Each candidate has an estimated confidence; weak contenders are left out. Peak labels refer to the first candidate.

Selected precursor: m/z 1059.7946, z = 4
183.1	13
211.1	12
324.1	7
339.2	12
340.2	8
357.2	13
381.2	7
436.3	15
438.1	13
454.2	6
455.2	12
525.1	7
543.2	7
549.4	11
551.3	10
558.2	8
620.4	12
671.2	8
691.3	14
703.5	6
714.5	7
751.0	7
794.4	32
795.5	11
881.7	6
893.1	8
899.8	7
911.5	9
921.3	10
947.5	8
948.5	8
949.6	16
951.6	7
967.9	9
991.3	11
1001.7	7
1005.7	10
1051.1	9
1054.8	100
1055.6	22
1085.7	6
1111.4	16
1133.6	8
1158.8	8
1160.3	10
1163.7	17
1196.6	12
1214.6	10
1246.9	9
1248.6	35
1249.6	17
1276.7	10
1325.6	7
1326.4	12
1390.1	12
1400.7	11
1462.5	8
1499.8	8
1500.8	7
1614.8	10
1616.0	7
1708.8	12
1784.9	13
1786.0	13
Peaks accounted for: {"1054.8": "y17++", "1248.6": "b12", "794.4": "b8", "1249.6": "b12 isotope", "949.6": "y15++", "436.3": "b4", "691.3": "b7", "438.1": "y3", "1786.0": "y14 isotope", "1784.9": "y14", "1390.1": "y24++", "620.4": "b6", "1196.6": "y9-H2O or y20++", "549.4": "b5", "795.5": "b8 isotope", "1400.7": "y10", "1614.8": "y12", "551.3": "y4", "1214.6": "y9", "1246.9": "y21++", "1499.8": "y11", "893.1": "y14++", "1158.8": "y19-H2O++", "1133.6": "b11", "948.5": "y7", "543.2": "y8++", "1325.6": "y23++", "1616.0": "y12 isotope", "1500.8": "y11 isotope", "714.5": "y5", "1085.7": "y8"}
Hits:
1. GHLQIAACPNQDPLQGTTGLIPLLGIDVWEHAYYLQYK [firm]
PTMs: none
Theoretical neutral mass: 4235.1514 Da
Precursor mass error: -0.5 ppm
Explained intensity: 58%
Bond coverage: 22 of 37
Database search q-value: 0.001
Protein: Superoxide dismutase [Mn], mitochondrial (SOD2, P04179)
Protein positions: 157-194
Protein's organism: Homo sapiens
Precursor neutral mass: 4235.149 Da

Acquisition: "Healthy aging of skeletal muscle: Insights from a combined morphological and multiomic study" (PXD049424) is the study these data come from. This sample is of Homo sapiens origin. Recorded for this sample: material: skeletal muscle biopsy; clinical group: healthy (no neuromuscular disorder); extract: whole tissue protein lysate, tryptic digest. Digestion protease: trypsin. Precursors were fragmented using HCD; instrument: Orbitrap Fusion Lumos. Fragment m/z values are accurate only to about 0.5.